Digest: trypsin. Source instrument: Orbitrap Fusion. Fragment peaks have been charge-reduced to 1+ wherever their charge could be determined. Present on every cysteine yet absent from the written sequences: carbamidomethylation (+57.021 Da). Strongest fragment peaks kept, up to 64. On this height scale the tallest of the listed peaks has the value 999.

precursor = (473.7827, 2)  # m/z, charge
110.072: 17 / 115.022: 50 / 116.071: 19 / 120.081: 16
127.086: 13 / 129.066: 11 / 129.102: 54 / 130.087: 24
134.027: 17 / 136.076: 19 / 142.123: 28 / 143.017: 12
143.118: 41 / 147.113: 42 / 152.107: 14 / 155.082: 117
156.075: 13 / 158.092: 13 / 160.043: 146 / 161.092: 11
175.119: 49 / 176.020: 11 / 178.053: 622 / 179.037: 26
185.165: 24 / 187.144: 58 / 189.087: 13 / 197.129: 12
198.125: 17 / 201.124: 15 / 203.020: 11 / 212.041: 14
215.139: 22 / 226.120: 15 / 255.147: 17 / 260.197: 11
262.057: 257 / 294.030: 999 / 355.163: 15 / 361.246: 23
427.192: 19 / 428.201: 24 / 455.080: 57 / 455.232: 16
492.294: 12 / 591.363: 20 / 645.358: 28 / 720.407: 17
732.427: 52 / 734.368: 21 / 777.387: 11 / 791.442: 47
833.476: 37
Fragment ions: {"a_2+": 187.14, "y_1-H2O+": 129.10, "y_7+": 732.43, "y_1+": 147.11, "y_8+": 833.48, "y_1-NH3+": 130.09, "y_3+": 361.25, "b_2+": 215.14, "b_2-H2O+": 197.13, "y_2+": 260.20}
Peptide call: LTGNTVTLK (high, 90%)
Mods: none
Calculated monoisotopic mass: 945.5495 Da
Intensity explained: 10%
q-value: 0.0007
Observed mass: 945.551 Da
Order not fixed by the main ion series: G3-V6